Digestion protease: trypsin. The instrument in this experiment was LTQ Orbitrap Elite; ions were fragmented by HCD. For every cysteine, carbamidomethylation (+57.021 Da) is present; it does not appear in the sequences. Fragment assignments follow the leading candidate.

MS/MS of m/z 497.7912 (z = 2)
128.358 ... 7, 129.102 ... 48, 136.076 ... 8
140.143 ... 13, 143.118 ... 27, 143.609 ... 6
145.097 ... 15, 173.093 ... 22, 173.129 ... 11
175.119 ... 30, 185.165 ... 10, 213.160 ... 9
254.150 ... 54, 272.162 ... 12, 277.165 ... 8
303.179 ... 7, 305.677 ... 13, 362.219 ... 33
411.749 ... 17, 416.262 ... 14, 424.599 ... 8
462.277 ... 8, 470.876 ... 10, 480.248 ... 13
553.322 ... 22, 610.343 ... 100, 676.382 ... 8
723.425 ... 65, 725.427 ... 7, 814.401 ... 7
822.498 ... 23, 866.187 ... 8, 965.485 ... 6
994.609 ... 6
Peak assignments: 175.12 [y1] | 303.18 [y2] | 416.26 [y3] | 553.32 [y4] | 277.17 [y4++] | 610.34 [y5] | 305.68 [y5++] | 723.43 [y6] | 362.22 [y6++] | 822.50 [y7] | 411.75 [y7++] | 462.28 [y8++] | 173.09 [b2] | 272.16 [b3] | 254.15 [b3-H2O] | 145.10 [a2] | 185.17 [internal VL-CO] | 213.16 [internal VL]
First choice: ATVLGHIQR
Est. probability: 0.99
Error: -4.1 ppm; Intensity explained: 71%; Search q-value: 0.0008